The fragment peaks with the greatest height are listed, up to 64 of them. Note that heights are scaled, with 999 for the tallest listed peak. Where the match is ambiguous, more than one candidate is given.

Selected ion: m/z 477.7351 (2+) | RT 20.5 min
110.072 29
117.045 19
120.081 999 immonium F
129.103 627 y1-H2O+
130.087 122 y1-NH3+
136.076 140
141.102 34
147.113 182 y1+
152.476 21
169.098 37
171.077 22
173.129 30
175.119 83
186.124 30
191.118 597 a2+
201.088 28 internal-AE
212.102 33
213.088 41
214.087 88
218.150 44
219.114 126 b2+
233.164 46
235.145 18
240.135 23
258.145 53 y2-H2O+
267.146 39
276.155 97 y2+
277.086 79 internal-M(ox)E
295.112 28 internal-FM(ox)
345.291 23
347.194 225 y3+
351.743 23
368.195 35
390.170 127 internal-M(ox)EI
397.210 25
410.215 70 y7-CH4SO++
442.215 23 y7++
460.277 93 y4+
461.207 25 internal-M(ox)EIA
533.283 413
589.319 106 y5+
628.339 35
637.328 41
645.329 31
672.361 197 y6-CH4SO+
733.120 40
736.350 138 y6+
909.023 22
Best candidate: AFM(ox)EIAEK
Confidence: high
PTMs: oxidation on M3
Formula: C42H67N9O14S
Intensity explained: 73%
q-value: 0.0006
Protein: Iron-sulfur cluster carrier protein (PF1145, Q8U1R0)
Protein positions: 273-280
Organism: Pyrococcus furiosus
Precursor neutral mass: 953.456 Da
Residues the ladder does not order: none

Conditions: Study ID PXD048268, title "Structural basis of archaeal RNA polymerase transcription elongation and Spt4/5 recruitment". Derived from Pyrococcus furiosus. Recorded for this sample: material: His-tag affinity eluate from cell lysate; genotype: His-tagged rpoD (RNA polymerase subunit D); treatment: pulldown bait: His-tagged RNA polymerase; time: 12 hours growth; medium: half-strength SME with yeast extract, peptone, pyruvate; setting: 95 °C, anaerobic. Protein digestion was performed with trypsin. Acquisition instrument: Q Exactive HF.